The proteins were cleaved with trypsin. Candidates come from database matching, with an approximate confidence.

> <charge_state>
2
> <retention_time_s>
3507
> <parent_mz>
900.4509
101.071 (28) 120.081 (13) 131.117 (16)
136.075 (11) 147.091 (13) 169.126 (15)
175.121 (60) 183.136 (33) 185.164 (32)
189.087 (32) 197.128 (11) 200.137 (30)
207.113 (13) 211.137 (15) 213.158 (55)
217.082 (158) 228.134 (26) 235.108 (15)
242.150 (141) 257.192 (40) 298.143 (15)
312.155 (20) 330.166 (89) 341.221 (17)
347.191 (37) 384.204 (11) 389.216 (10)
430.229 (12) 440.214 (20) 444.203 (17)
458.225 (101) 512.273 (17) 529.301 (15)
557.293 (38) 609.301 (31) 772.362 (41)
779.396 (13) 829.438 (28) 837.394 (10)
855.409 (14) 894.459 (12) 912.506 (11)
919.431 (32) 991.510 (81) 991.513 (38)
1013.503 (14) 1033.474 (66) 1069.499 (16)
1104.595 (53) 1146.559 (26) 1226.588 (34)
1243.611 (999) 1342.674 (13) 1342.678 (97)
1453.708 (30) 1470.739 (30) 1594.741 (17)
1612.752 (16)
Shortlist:
  SEIQVPINFYGYVDR | near certain, 99%
Molecular formula: C83H122N20O25
Precursor error: -1.0 ppm
Explained intensity: 76%
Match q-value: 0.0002
Neutral mass: 1798.887 Da
Order not shown by the fragments: S1-E2, G11-Y12, V13-D14
Annotation: [(175.121, "y1 +R"), (389.216, "y3 +VD"), (609.301, "y5 +GY"), (772.362, "y6 +Y"), (919.431, "y7 +F"), (1033.474, "y8 +N"), (1146.559, "y9 +I"), (1243.611, "y10 +P"), (1342.678, "y11 +V"), (1470.739, "y12 +Q"), (217.082, "b2 +SE"), (330.166, "b3 +I"), (458.225, "b4 +Q"), (557.293, "b5 +V"), (1226.588, "y10-NH3"), (1453.708, "y12-NH3"), (312.155, "b3-H2O"), (440.214, "b4-H2O"), (189.087, "a2"), (430.229, "a4"), (529.301, "a5"), (197.128, "int. VP"), (228.134, "int. QV"), (242.150, "int. IQ"), (341.221, "int. IQV"), (101.071, "imm(Q)"), (120.081, "imm(F)"), (136.075, "imm(Y)")]